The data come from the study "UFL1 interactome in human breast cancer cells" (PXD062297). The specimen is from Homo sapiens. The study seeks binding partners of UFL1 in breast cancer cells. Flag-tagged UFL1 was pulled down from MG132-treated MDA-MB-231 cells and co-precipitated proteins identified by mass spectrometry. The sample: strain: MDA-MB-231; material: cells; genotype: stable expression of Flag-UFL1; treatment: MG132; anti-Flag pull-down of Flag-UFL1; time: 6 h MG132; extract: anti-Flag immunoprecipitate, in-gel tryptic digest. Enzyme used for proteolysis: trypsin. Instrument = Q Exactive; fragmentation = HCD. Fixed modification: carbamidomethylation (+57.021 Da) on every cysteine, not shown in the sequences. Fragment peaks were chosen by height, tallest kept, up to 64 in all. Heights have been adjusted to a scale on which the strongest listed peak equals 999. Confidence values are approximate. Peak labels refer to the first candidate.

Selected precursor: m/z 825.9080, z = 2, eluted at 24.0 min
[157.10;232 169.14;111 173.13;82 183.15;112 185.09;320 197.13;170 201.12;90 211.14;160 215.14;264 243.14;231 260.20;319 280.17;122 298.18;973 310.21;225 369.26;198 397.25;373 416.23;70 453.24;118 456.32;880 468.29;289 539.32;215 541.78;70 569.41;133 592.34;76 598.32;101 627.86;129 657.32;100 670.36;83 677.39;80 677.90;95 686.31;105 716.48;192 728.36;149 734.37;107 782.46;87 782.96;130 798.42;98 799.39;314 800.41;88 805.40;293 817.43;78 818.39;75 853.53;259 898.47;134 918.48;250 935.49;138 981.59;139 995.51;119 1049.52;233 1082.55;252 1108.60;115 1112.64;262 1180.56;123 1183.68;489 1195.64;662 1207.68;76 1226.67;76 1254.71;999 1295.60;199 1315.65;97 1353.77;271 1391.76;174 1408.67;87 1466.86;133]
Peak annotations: 260.20 y2, 805.40 y7, 215.14 a2, 918.48 y8, 1049.52 y9, 243.14 b2, 1295.60 y11, 1180.56 y10, 453.24 b4-H2O, 734.37 y6, 1408.67 y12
Top candidate: ELLDMMIAEEESLK
Probability correct: 0.99
Modifications: none; Monoisotopic mass: 1649.7892 Da; Precursor mass error: +7.4 ppm; Share of listed intensity explained: 17%; Backbone bonds with an ion: 8 of 13; Protein match: Protein regulator of cytokinesis 1 (PRC1, O43663); Residues: 49-62; Precursor neutral mass: 1649.801 Da; Residues whose order the peaks leave open: E1-L2, E9-S12, L13-K14
Likely interfering peptide: SPLVAAMQHFLPVLK (2+, m/z 825.98): 185.09 b2, 298.18 b3, 397.25 b4, 456.32 y4, 468.29 b5, 539.32 b6, 569.41 y5, 670.36 b7, 716.48 y6, 798.42 b8, 853.53 y7, 935.49 b9, 981.59 y8, 1082.55 b10, 1112.64 y9, 1183.68 y10, 1195.64 b11, 1254.71 y11, 1353.77 y12, 1391.76 b13, 1466.86 y13